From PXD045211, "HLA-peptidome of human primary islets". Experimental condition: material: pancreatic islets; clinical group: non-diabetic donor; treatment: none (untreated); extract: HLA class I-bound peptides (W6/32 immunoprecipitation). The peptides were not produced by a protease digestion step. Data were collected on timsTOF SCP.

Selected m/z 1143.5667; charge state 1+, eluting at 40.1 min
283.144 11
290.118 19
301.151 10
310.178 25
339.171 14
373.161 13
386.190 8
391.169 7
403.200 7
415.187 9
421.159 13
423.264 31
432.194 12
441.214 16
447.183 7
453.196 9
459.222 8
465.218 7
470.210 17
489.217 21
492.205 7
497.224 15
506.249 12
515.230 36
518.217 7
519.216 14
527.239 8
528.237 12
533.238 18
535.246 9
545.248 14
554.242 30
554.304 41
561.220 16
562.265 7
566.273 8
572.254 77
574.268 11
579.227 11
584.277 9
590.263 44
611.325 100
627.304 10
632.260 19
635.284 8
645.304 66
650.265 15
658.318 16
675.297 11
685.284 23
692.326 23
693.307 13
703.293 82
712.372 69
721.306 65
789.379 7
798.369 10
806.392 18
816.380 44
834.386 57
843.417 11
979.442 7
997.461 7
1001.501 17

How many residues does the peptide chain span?
11 residues.

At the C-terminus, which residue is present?
Lysine (K).

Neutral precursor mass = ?
Neutral mass: 1142.559 Da; formula: (m/z − 1.00728) × 1.

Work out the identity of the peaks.
310.178: y2 | 423.264: y3 | 554.304: y4 | 611.325: y5 | 712.372: y6 | 843.417: y7 | 1001.501: y9 | 301.151: b4 | 432.194: b5 | 533.238: b6 | 590.263: b7 | 721.306: b8 | 834.386: b9 | 997.461: b10 | 515.230: b6-H2O | 572.254: b7-H2O | 703.293: b8-H2O | 816.380: b9-H2O | 979.442: b10-H2O | 562.265: a7 | 693.307: a8 | 806.392: a9 | 290.118: int. GTM | 391.169: int. GTMT | 403.200: int. TGML | 421.159: int. MTGM | 465.218: int. GMLY

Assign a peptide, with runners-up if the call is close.
AAGTMTGMLYK - 0.99

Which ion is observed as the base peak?
The signal at m/z 611.325 corresponds to y5, namely the last 5 residues (GMLYK), charge 1+.

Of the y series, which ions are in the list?
y2, y3, y4, y5, y6, y7 and y9.

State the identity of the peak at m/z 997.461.
That's b10 at m/z 997.461, in other words the first 10 residues (AAGTMTGMLY), charge 1+.

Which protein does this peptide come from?
Mitochondrial import inner membrane translocase subunit Tim23B (TIMM23B, Q5SRD1), residues 159 to 169; the same sequence is also encoded elsewhere (other genes: 1).